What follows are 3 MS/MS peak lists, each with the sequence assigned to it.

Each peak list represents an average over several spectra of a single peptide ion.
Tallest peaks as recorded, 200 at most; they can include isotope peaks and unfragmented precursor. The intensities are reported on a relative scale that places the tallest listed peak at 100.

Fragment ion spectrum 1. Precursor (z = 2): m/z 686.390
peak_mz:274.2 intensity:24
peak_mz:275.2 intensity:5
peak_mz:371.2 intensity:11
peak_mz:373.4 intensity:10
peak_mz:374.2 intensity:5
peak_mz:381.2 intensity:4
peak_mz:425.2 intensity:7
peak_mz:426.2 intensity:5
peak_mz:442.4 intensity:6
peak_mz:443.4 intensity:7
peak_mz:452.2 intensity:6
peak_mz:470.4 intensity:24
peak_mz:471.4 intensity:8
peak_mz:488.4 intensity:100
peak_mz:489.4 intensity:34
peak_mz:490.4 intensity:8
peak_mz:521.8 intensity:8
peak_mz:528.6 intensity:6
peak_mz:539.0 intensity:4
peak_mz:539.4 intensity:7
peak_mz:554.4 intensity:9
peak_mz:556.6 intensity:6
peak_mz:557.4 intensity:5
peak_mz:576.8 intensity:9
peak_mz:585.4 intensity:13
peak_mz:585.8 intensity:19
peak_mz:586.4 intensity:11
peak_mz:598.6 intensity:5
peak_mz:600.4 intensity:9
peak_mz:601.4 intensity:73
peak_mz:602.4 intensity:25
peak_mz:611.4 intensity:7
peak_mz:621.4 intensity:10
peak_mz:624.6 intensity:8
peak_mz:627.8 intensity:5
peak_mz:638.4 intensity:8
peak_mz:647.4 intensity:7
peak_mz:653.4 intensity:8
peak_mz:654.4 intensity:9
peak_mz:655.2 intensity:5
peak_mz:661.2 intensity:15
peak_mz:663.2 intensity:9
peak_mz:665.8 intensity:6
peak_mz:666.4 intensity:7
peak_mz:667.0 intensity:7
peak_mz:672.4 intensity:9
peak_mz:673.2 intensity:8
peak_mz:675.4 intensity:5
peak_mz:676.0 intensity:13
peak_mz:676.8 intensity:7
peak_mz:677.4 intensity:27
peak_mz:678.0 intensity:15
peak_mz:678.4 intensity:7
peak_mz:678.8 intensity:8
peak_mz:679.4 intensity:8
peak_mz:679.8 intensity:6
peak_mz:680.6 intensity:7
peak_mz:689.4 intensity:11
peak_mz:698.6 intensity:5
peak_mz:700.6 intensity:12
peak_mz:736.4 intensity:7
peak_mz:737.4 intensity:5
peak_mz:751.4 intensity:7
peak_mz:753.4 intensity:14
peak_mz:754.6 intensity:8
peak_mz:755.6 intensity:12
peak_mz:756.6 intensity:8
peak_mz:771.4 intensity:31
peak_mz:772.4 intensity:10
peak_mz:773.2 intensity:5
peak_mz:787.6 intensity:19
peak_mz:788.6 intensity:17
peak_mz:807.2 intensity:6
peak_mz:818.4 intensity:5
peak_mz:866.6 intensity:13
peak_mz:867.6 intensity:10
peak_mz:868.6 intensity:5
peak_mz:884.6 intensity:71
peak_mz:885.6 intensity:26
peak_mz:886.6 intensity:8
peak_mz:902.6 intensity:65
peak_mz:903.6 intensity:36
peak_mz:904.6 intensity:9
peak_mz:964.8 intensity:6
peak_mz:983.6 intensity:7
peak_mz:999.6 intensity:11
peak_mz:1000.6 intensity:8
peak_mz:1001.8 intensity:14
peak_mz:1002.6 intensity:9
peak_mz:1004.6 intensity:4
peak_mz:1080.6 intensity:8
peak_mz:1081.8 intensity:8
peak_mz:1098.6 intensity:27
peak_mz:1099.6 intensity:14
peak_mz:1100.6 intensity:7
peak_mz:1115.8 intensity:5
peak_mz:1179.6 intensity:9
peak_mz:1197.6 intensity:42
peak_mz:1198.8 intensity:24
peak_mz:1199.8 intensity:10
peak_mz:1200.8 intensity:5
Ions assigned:
373.4 → y3
771.4 → y7
884.6 → y8
1098.6 → y10
274.2 → b3
488.4 → b5
601.4 → b6
902.6 → b9
999.6 → b10
866.6 → y8-H2O
470.4 → y4 or b5-H2O
677.4 → p-H2O++
489.4 → b5 isotope
602.4 → b6 isotope
772.4 → y7 isotope
885.6 → y8 isotope
903.6 → b9 isotope
1000.6 → b10 isotope
1099.6 → y10 isotope
Matches:
#1 VSSITIISTPEPK (confidence 85%)
Elemental formula: C61H106N14O21

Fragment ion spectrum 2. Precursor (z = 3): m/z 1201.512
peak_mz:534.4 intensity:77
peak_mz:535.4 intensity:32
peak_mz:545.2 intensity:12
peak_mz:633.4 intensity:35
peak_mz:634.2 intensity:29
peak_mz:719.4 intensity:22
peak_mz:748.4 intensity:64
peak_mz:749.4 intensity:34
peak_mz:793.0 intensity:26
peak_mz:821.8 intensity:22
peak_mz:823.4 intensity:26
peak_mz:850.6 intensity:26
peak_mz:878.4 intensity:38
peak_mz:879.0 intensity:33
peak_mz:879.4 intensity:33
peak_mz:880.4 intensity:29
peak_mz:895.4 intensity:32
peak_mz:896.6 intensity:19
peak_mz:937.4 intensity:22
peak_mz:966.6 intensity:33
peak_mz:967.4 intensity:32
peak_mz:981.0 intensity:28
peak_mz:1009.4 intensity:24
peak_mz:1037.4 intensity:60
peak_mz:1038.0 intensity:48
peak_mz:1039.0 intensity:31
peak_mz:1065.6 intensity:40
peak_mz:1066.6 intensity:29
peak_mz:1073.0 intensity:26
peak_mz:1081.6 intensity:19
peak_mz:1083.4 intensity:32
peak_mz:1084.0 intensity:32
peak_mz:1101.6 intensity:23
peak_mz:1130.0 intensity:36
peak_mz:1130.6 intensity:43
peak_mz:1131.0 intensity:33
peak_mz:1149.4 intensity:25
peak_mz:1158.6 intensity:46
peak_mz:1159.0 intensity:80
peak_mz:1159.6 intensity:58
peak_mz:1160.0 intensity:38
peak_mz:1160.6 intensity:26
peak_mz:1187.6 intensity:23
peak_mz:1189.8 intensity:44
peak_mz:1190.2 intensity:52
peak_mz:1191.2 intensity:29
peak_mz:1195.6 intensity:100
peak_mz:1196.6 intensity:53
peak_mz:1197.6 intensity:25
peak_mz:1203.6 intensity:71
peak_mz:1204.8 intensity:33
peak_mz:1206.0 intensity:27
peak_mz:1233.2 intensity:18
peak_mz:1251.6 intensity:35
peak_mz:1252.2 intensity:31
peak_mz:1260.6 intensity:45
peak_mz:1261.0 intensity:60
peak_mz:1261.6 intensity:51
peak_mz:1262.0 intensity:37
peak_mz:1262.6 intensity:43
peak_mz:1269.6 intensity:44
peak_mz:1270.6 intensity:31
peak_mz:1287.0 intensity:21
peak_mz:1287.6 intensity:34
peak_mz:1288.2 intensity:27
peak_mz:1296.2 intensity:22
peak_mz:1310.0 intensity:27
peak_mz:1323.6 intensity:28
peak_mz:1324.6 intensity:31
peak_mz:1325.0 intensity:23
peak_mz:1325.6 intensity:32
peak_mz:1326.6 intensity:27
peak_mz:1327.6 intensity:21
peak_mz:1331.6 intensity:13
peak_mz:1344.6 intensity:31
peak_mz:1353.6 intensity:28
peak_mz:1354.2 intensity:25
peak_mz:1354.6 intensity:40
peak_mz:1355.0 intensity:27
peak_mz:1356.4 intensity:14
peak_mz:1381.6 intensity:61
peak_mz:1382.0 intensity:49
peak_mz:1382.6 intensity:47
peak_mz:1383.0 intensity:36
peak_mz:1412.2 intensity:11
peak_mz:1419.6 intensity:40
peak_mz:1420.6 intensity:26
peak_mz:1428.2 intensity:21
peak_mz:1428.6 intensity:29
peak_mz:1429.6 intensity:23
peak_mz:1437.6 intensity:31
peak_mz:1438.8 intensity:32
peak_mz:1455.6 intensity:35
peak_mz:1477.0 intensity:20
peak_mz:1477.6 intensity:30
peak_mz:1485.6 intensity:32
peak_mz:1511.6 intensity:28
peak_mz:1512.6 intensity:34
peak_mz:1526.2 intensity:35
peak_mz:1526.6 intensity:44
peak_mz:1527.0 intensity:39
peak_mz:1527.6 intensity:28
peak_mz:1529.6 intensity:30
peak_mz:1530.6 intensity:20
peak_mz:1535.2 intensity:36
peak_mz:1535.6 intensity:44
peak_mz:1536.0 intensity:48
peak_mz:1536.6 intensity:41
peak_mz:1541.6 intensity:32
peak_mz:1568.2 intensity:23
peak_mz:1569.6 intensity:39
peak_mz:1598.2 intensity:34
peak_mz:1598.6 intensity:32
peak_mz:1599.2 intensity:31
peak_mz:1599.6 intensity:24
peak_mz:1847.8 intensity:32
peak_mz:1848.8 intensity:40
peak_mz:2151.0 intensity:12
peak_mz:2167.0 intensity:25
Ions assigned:
534.4 → y5
633.4 → y6
748.4 → y7
895.4 → y8
966.6 → y9
1081.6 → y10
1195.6 → y12
1323.6 → y14
1437.6 → y16
719.4 → y16++
793.0 → y17++
1009.4 → y23++
1037.4 → y24++
1073.0 → y25++
1101.6 → y26++
1130.0 → y27++
1158.6 → y28++
1261.0 → y30++
1296.2 → y31++
1324.6 → y32++
1381.6 → y34++
1455.6 → y35++
1512.6 → y37++
1287.6 → b16
1344.6 → b17
1529.6 → b20
1847.8 → b24
1233.2 → b33++
1261.6 → b34++
1354.6 → b36++
1428.2 → b37++
1485.6 → b38++
1535.6 → b39++
823.4 → b10-H2O
937.4 → b12-H2O
1511.6 → b20-H2O
1310.0 → b35-H2O++
1083.4 → b14 or b28++
535.4 → y5 isotope
749.4 → y7 isotope
896.6 → y8 isotope
1196.6 → y12 isotope
1530.6 → b20 isotope
1848.8 → b24 isotope
Matches:
#1 SYSAGGGGGFGGGAGFGGGAGGGFGGGFGGGAGGDAFDVSANDK (confidence 99%)
Elemental formula: C154H212N46O56

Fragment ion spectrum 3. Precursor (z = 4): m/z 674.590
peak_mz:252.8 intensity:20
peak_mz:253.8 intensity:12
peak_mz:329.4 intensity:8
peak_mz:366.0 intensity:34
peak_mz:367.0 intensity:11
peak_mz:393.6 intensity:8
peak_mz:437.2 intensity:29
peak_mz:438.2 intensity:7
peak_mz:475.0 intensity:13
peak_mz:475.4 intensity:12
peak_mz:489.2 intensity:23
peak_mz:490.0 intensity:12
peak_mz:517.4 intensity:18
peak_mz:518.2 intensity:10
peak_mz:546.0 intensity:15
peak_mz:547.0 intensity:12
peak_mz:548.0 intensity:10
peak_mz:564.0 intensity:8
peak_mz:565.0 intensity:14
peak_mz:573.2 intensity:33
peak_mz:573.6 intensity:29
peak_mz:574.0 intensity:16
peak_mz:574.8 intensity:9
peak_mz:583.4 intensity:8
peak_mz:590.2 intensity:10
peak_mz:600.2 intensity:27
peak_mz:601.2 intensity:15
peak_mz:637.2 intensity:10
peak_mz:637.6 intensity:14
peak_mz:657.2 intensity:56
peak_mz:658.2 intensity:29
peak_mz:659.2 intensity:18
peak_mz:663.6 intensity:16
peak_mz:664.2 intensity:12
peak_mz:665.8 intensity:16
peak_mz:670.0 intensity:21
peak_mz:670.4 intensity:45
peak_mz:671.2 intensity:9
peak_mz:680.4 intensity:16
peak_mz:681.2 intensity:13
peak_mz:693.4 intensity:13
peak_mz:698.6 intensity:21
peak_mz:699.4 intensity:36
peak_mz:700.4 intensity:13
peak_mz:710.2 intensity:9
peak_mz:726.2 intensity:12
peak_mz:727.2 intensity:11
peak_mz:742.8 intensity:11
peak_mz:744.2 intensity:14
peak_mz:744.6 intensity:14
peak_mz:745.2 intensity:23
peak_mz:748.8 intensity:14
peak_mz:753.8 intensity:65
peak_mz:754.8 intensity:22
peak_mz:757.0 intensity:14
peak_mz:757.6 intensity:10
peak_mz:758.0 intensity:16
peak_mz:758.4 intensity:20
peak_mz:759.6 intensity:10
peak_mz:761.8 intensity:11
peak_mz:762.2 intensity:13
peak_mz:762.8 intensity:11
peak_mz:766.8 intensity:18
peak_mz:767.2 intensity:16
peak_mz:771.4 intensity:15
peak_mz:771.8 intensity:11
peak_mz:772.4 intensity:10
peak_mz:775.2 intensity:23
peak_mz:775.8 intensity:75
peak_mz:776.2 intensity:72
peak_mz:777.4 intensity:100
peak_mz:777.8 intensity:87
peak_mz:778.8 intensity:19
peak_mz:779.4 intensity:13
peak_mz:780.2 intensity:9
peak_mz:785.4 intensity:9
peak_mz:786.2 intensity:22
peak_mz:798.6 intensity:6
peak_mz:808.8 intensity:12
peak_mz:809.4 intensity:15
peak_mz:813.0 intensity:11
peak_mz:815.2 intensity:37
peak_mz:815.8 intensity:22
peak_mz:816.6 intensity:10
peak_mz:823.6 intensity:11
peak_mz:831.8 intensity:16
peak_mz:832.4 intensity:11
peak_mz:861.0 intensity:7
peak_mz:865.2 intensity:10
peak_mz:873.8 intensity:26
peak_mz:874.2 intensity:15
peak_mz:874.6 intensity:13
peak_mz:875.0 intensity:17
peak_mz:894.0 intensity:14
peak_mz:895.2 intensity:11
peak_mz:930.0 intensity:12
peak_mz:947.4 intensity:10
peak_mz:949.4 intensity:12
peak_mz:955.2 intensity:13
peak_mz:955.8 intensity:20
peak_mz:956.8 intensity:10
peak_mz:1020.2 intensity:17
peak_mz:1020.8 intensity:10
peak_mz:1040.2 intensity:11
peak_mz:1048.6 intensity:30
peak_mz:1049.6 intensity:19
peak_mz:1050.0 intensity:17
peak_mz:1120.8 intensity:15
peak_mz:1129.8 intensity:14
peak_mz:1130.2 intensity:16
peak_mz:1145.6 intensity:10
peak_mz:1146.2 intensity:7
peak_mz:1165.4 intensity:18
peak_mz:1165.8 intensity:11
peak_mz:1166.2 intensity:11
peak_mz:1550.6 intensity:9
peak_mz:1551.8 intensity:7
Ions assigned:
366.0 → y3
437.2 → y4
600.2 → y5
657.2 → y6
329.4 → y6++
786.2 → y7
949.4 → y8
1145.6 → y10
573.2 → y10++
798.6 → y14++
771.4 → b8
726.2 → b15++
1550.6 → b16
775.8 → b16++
873.8 → b18++
1020.2 → b20++
1130.2 → b22++
1165.4 → b23++
1048.6 → b21++ or y9
670.4 → p-H2O++++
367.0 → y3 isotope
438.2 → y4 isotope
658.2 → y6 isotope
Matches:
#1 TTGIVLDAGDGVTHNVPVYEGYALPH (confidence 99%)
Elemental formula: C121H183N31O39

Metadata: The biological material was derived from Danio rerio. These are CID spectra. Fragment m/z values are accurate only to about 0.5.